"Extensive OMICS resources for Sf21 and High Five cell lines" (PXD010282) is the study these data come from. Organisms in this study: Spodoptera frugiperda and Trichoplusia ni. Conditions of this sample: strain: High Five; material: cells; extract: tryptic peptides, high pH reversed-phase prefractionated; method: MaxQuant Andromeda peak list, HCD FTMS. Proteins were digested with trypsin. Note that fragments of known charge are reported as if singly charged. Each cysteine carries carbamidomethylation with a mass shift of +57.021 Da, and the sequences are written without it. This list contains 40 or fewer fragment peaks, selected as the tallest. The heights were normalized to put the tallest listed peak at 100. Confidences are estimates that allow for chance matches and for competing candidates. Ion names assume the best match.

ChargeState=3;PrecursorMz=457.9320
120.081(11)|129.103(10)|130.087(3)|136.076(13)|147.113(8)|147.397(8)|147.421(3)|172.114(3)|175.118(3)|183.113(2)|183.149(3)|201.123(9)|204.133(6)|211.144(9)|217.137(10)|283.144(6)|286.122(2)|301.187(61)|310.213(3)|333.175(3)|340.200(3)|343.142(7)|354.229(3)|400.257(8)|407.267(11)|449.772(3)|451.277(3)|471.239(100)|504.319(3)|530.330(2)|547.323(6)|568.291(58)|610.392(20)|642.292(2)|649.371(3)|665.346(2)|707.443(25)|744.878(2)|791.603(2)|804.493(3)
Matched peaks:
- y_1 +K, 147.11
- y_2 +G, 204.13
- y_3 +P, 301.19
- y_4 +V, 400.26
- y_6 +PI, 610.39
- y_7 +P, 707.44
- y_7(2+), 354.23
- y_8 +P, 804.49
- y_9(2+) +P, 451.28
- b_4, 340.20
- b_5 +M, 471.24
- b_6 +P, 568.29
- b_7 +P, 665.35
- b_7(2+), 333.18
- y_1-H2O, 129.10
- y_1-NH3, 130.09
- PI-CO internal, 183.15
- PI internal, 211.14
- PGM internal, 286.12
- PIV internal, 310.21
- GPGM internal, 343.14
- PPIV internal, 407.27
- PPPIV internal, 504.32
Hits:
  KGPGMPPPPIVPGK, high
Modifications: none | Monoisotopic mass: 1370.7744 Da | Share of listed intensity explained: 80% | Bond coverage: 9 of 13